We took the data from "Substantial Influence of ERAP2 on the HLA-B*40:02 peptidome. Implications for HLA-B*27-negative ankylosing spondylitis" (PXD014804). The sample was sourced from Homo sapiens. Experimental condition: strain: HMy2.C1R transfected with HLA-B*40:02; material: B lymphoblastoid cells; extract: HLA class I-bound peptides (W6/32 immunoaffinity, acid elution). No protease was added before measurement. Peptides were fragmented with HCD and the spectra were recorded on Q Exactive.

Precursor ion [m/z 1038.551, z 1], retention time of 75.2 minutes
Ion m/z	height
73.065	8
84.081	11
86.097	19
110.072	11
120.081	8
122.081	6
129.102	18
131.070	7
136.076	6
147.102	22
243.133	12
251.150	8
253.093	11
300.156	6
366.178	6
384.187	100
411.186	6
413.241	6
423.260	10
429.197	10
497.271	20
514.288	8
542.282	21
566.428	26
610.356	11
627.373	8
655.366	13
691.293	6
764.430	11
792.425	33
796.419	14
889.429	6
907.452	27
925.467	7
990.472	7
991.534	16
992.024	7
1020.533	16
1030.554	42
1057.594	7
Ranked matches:
  LEGELIHDL - high, 99%
Modifications: none; Formula: C46H75N11O16; Calculated monoisotopic mass: 1037.5393 Da; Taxon: Homo sapiens; Observed mass: 1037.544 Da; Order taken from the database: none
Peaks accounted for: 384.187 (y3), 792.425 (b7), 907.452 (b8), 542.282 (b5), 497.271 (y4), 86.097 (L/I immonium), 1020.533 (precursor-H2O), 796.419 (y7), 655.366 (b6), 243.133 (b2), 610.356 (y5), 253.093 (internal HD), 110.072 (H immonium), 764.430 (a7), 429.197 (b4), 514.288 (a5), 251.150 (internal IH), 627.373 (a6), 925.467 (y8), 300.156 (b3), 413.241 (internal GELI), 366.178 (y3-H2O), 411.186 (b4-H2O)